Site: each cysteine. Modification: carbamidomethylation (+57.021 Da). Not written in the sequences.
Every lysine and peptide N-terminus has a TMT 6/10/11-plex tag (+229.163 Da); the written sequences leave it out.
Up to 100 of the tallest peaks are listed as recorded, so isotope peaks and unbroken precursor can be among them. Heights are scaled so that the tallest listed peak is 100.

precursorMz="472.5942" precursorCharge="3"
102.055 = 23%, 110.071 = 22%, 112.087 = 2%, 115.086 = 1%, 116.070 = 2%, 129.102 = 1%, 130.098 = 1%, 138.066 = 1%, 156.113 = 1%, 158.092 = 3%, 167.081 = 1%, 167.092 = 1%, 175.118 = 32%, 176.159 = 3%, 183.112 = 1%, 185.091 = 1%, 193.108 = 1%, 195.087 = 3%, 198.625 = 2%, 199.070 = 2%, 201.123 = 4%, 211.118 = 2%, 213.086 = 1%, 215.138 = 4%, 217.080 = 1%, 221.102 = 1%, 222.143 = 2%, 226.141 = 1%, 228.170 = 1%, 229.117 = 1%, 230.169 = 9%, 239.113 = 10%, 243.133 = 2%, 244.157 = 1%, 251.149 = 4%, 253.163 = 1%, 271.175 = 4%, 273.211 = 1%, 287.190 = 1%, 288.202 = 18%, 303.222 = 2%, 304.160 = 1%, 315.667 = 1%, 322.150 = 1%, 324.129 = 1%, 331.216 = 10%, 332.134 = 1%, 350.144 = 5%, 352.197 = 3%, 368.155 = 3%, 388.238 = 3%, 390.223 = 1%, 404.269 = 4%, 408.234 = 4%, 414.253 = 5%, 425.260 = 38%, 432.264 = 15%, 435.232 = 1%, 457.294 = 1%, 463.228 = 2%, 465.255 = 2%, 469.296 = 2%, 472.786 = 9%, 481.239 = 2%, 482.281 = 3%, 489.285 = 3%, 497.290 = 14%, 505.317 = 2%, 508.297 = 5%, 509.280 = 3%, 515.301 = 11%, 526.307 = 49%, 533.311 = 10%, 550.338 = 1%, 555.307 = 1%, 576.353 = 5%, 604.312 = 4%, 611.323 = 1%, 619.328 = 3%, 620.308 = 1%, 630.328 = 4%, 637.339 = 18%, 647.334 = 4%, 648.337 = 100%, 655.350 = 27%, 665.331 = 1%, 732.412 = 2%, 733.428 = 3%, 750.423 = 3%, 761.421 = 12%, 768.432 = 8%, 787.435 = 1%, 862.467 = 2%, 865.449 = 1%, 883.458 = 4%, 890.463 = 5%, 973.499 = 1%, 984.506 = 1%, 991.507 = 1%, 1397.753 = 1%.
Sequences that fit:
  TTTDLETHLR, very strong, 99%
Formula: C57[13C]4H103N16[15N]O21 | Theoretical neutral mass: 1414.7619 Da | Error: -0.8 ppm | Explained intensity: 83% | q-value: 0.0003 | Measured neutral mass: 1414.761 Da | Order not shown by the fragments: none
Marked peaks: b4 648.337, y4 526.307, y3 425.260, y1 175.118, y5 655.350, immonium E 102.055, immonium H 110.071, y5-H2O 637.339, y2 288.202, b2 432.264, b5 761.421, b3-H2O 515.301, internal TH 239.113, b1 331.216, b3 533.311, tag ion 230.169, y6 768.432, b2-H2O 414.253, b6 890.463, internal ETH-H2O 350.144, y4-H2O 508.297, internal DL-CO 201.123, y3-NH3 408.234, a2 404.269, internal HL 251.149, internal LE-CO 215.138, b4-H2O 630.328, y7 883.458, y2-NH3 271.175, internal THL 352.197, y1-NH3 158.092, internal ETH 368.155, y4-NH3 509.280, y6-H2O 750.423, a5 733.428, internal TD-H2O 199.070, a3 505.317, a1 303.222, internal LE 243.133, immonium R-NH3 112.087, internal LETH 481.239, internal TH-CO 211.118, a6 862.467, b7 991.507, b7-H2O 973.499, internal TD 217.080, internal TH-H2O 221.102, internal DL 229.117, y7-H2O 865.449, y8 984.506

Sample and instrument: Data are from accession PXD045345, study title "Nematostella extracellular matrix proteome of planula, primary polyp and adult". The sample material stems from Nematostella vectensis. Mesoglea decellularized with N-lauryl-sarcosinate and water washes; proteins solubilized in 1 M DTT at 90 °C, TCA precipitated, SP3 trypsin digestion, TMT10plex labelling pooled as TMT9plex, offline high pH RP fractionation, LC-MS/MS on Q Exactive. Sample details: material: decellularized mesoglea (extracellular matrix). Proteolytic enzyme: trypsin. Measurements were performed with Q Exactive as the instrument.